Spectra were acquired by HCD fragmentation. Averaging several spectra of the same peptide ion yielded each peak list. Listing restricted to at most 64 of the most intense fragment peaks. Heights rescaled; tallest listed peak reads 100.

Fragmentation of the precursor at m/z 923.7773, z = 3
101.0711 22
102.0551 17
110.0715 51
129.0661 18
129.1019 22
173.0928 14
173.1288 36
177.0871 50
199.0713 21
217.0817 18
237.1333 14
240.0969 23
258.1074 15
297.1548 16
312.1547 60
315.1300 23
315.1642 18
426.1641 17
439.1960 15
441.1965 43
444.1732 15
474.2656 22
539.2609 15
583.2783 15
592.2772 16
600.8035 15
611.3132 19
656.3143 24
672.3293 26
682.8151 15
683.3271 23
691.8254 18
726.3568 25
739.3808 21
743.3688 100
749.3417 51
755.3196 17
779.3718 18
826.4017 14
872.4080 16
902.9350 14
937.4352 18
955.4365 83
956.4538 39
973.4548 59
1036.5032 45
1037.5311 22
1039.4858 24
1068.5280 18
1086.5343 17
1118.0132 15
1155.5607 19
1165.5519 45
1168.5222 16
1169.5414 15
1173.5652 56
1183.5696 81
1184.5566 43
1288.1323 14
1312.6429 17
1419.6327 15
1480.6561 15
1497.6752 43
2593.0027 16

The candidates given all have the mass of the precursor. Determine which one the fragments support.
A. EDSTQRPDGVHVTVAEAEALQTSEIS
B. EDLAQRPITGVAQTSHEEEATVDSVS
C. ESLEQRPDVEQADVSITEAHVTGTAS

Option C. How many b and y ions match? 0 for A, 0 for B and 16 for C.

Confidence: firm, 99%
Identified fragments: 743.3688 is b6; 955.4365 is b8; 1183.5696 is b10; 312.1547 is b3-H2O; 973.4548 is y10; 1173.5652 is y12; 110.0715 is Imm-H; 749.3417 is b13++; 177.0871 is y2; 1036.5032 is b9-H2O; 1165.5519 is b10-H2O; 1497.6752 is b13; 441.1965 is b4-H2O; 1184.5566 is b10 isotope; 956.4538 is y19-H2O++; 672.3293 is y7; 726.3568 is b6-NH3; 656.3143 is b11++; 315.1300 is int. QAD; 683.3271 is b12-NH3++; 240.0969 is int. EQ-H2O; 101.0711 is Imm-Q; 199.0713 is b2-H2O; 1155.5607 is y12-H2O; 217.0817 is b2; 1068.5280 is y11-H2O; 937.4352 is b8-H2O; 691.8254 is b12++; 102.0551 is a1; 1086.5343 is y11; 872.4080 is y9; 592.2772 is b10++; 1480.6561 is b13-NH3; 1118.0132 is b20++; 258.1074 is int. EQ; 439.1960 is int. TEAH; 583.2783 is b10-H2O++; 444.1732 is int. EQAD; 682.8151 is b12-H2O++; 173.0928 is int. TA; 1288.1323 is b24-H2O++; 237.1333 is int. HV